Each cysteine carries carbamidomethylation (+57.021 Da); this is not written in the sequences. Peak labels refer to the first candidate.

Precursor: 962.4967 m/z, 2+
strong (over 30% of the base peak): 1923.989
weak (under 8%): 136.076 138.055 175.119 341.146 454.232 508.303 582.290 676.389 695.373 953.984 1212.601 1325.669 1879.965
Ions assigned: y1 +R = 175.119, b3 +[Gln->pyro-Glu]-QQT = 341.146, b4 +L = 454.232, b5 +Q = 582.290, b6 +L = 695.373, y4-NH3 = 508.303, y6-NH3 = 676.389, y10-NH3 = 1212.601, y11-NH3 = 1325.669, precursor-NH3²⁺ = 953.984, precursor = 1923.989, imm Y = 136.076
Likeliest peptide: [Gln->pyro-Glu]-QQTLQLYMNQPAPPRR, probable, 90%
Mods: cyclisation to pyroglutamate on the N-terminus; Chemical formula: C84H134N26O24S; Calculated monoisotopic mass: 1922.9785 Da; Mass error: +0.2 ppm; Bond coverage: 5 of 15

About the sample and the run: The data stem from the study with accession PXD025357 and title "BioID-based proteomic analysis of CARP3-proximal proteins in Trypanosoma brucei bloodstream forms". The sample derives from Trypanosoma brucei. Proteolytic enzyme: trypsin. MS instrument: Q Exactive. Multiply charged fragments may be listed at their singly charged m/z, since the data were charge-deconvoluted.